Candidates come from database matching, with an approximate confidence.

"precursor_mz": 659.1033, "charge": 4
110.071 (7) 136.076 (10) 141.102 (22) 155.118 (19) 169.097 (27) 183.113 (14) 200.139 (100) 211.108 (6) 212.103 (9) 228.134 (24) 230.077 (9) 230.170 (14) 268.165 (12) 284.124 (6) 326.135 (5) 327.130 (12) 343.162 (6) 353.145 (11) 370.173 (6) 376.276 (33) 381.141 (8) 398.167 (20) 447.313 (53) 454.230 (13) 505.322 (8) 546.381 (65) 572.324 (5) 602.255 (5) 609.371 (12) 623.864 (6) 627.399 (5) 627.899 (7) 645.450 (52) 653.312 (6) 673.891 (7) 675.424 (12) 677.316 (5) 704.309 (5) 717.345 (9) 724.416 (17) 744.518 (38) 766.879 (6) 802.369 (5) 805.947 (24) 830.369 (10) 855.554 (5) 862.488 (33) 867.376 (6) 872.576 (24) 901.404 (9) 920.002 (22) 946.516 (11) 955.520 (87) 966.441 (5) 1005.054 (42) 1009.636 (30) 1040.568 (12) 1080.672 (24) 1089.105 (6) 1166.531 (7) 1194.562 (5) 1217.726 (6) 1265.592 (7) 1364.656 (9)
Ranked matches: {"NIDNPAVADIYTEHAHQVVVAK[TMT6plex]": "high, 99%"}
Mods: a TMT 6/10/11-plex tag on K22; Chemical formula: C114[13C]4H186N31[15N]O36; Explained intensity: 82%; Bonds covered: 20 of 21; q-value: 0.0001; Protein: WD repeat domain 1 (WDR1, A0ABI7ZXA9); Protein positions: 44-65; Protein's organism: Felis catus; Neutral mass: 2632.384 Da
Ions assigned:
* 110.071 = imm(H)
* 136.076 = imm(Y)
* 141.102 = int(PA-CO)
* 169.097 = int(PA)
* 200.139 = a2
* 211.108 = b2-NH3
* 212.103 = int(NP)
* 228.134 = b2
* 230.077 = int(DN)
* 230.170 = cleaved tag
* 268.165 = int(PAV)
* 326.135 = b3-NH3
* 327.130 = int(DNP)
* 343.162 = b3
* 376.276 = y1
* 398.167 = int(DNPA)
* 447.313 = y2
* 454.230 = int(PAVAD)
* 505.322 = y7^2
* 546.381 = y3
* 609.371 = y9^2
* 645.450 = y4
* 673.891 = y10^2
* 724.416 = y11^2
* 744.518 = y5
* 805.947 = y12^2
* 855.554 = y6-NH3
* 862.488 = y13^2
* 872.576 = y6
* 920.002 = y14^2
* 946.516 = y15-H2O^2
* 955.520 = y15^2
* 1005.054 = y16^2
* 1009.636 = y7
* 1040.568 = y17^2
* 1080.672 = y8
* 1089.105 = y18^2
* 1217.726 = y9

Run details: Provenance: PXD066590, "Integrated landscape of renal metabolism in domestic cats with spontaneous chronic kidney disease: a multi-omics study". Derived from Felis catus. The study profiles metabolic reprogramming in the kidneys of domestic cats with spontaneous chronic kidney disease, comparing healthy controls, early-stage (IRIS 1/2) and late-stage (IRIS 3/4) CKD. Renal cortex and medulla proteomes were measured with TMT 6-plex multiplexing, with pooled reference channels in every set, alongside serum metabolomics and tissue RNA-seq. Experimental condition: material: kidney medulla. Protease used: trypsin. Mass spectrometer: Orbitrap Fusion Lumos.